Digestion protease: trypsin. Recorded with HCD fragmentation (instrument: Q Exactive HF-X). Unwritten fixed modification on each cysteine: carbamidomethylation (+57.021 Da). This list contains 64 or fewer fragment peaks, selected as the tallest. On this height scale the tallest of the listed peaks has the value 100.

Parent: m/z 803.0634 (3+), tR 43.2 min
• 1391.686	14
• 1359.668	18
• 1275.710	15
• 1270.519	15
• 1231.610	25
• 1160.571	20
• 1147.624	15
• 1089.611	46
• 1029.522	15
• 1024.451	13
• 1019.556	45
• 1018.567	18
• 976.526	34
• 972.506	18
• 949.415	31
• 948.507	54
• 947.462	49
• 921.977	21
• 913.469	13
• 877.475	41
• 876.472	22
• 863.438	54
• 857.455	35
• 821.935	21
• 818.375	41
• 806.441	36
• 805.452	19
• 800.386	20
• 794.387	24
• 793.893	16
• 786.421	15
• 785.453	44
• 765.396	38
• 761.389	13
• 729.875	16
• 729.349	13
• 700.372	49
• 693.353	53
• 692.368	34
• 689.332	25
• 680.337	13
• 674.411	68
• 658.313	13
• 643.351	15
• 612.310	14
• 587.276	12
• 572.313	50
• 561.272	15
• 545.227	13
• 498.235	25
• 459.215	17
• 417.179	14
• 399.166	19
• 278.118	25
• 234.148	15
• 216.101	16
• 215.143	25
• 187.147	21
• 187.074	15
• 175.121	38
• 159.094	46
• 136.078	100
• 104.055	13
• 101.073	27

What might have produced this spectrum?
ADYNTEAIAVQANVADEDDVKR
Estimated confidence: 99%
Could also be: none

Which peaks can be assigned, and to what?
175.121 (y1) | 761.389 (y6) | 947.462 (y8) | 1160.571 (y10) | 1231.610 (y11) | 1359.668 (y12) | 680.337 (y12(2+)) | 729.875 (y13(2+)) | 765.396 (y14(2+)) | 821.935 (y15(2+)) | 857.455 (y16(2+)) | 921.977 (y17(2+)) | 972.506 (y18(2+)) | 1029.522 (y19(2+)) | 187.074 (b2) | 913.469 (y17-NH3(2+)) | 101.073 (imm. Q) | 136.078 (imm. Y)
Probable second peptide in the scan: ITDEQAAALGSSLNSK (2+), giving 215.143 (b2) | 234.148 (y2) | 459.215 (b4) | 587.276 (b5) | 658.313 (b6) | 692.368 (y7) | 729.349 (b7) | 800.386 (b8) | 805.452 (y8) | 1018.567 (y11)